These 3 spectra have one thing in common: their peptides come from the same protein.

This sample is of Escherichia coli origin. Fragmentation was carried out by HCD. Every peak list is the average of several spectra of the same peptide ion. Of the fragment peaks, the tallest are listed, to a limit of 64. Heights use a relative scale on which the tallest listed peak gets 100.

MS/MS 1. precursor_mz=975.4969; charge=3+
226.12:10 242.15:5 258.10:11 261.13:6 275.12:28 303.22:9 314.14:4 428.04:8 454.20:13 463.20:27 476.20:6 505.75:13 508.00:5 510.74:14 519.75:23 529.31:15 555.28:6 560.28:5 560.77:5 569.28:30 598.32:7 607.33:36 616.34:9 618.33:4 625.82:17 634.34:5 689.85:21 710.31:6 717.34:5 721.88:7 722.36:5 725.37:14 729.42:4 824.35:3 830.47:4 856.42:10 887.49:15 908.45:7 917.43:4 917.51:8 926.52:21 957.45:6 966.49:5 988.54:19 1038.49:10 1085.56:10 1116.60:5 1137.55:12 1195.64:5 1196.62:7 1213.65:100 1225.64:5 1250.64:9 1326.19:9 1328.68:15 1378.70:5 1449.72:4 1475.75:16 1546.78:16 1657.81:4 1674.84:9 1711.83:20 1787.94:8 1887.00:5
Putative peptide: HHSNPHNTIVLQAFDPQTGTLSPERK
Probability: 0.99
Matched peaks:
int PQ: 226.12
int LQ: 242.15
b2: 275.12
int SPE: 314.14
b8-H2O^2: 454.20
b8^2: 463.20
b4: 476.20
b9-H2O^2: 510.74
b9^2: 519.75
y4: 529.31
b10-NH3^2: 560.77
b10^2: 569.28
y5-H2O: 598.32
y11^2: 607.33
y5: 616.34
b11^2: 625.82
b12^2: 689.85
b6: 710.31
b13^2: 725.37
y6: 729.42
b7: 824.35
y7: 830.47
b15^2: 856.42
y8: 887.49
y9: 988.54
b9: 1038.49
y10: 1116.60
b10: 1137.55
y11-H2O: 1195.64
y11-NH3: 1196.62
y11: 1213.65
b11: 1250.64
y12: 1328.68
b12: 1378.70
y13: 1475.75
y14: 1546.78
y15-NH3: 1657.81
y15: 1674.84
b15: 1711.83
y16: 1787.94
y17: 1887.00

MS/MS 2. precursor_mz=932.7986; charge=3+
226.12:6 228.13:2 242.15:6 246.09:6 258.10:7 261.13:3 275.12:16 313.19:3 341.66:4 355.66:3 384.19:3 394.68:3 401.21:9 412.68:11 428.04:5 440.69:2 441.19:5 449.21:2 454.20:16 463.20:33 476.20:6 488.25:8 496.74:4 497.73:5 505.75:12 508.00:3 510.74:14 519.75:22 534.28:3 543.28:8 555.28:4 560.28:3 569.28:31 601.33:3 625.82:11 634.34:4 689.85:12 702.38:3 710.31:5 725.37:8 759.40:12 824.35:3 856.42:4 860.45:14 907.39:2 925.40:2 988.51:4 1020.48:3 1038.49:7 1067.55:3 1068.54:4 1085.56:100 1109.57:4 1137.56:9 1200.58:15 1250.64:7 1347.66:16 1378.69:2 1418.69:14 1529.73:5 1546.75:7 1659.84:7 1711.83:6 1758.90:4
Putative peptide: HHSNPHNTIVLQAFDPQTGTLSPER
Probability: 0.99
Matched peaks:
int PQ: 226.12
int LQ: 242.15
b2: 275.12
int LQA: 313.19
b6^2: 355.66
y3-NH3: 384.19
y3: 401.21
b7^2: 412.68
b8-H2O^2: 454.20
b8^2: 463.20
b4: 476.20
y4: 488.25
b9-H2O^2: 510.74
b9^2: 519.75
y10-H2O^2: 534.28
y10^2: 543.28
b10-H2O^2: 560.28
b10^2: 569.28
y5: 601.33
b11^2: 625.82
b12^2: 689.85
y6: 702.38
b6: 710.31
b13^2: 725.37
y7: 759.40
b7: 824.35
b15^2: 856.42
y8: 860.45
b8-H2O: 907.39
b8: 925.40
y9: 988.51
b9-H2O: 1020.48
b9: 1038.49
y10-H2O: 1067.55
y10-NH3: 1068.54
y10: 1085.56
a10: 1109.57
b10: 1137.56
y11: 1200.58
b11: 1250.64
y12: 1347.66
b12: 1378.69
y13: 1418.69
y14-NH3: 1529.73
y14: 1546.75
y15: 1659.84
b15: 1711.83
y16: 1758.90

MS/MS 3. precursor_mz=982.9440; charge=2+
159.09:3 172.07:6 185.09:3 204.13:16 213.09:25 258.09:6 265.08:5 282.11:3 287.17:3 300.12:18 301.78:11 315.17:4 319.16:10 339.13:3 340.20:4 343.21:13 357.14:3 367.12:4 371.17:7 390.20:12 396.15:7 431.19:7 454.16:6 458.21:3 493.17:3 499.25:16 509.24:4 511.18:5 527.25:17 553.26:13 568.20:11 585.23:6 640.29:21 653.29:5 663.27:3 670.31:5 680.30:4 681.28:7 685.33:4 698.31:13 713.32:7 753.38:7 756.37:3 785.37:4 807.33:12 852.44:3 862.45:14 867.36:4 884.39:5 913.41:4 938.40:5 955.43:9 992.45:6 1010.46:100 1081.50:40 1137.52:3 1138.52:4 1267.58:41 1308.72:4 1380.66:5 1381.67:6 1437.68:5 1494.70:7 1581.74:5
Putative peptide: GNPDSGGIWAPC(+57.02)LSYADGK
Probability: 0.98
Matched peaks:
immonium W: 159.09
b2: 172.07
int PD-CO: 185.09
y2: 204.13
int PD: 213.09
int PC(+57.02): 258.09
int PDS-H2O: 282.11
int PDS: 300.12
int SGGI: 315.17
y3: 319.16
int PDSG: 357.14
b4-NH3: 367.12
int PC(+57.02)L: 371.17
y4: 390.20
b5-NH3: 454.16
int PC(+57.02)LS: 458.21
b6-NH3: 511.18
int PDSGGI: 527.25
y5: 553.26
b7-NH3: 568.20
b7: 585.23
y6: 640.29
a8: 670.31
b8-H2O: 680.30
b8-NH3: 681.28
b8: 698.31
y7: 753.38
b9-NH3: 867.36
b9: 884.39
y8: 913.41
b10-NH3: 938.40
b10: 955.43
y9-H2O: 992.45
y9: 1010.46
y10: 1081.50
y11: 1267.58
y12: 1380.66
y12 13C: 1381.67
y13: 1437.68
y14: 1494.70
y15: 1581.74

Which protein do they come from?
Putative beta-xylosidase (yagH, P77713).

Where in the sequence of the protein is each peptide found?
GNPDSGGIWAPCLSYADGK (65-83), HHSNPHNTIVLQAFDPQTGTLSPER (149-173), HHSNPHNTIVLQAFDPQTGTLSPERK (149-174).

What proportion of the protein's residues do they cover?
45 of 536 residues; coverage 8%.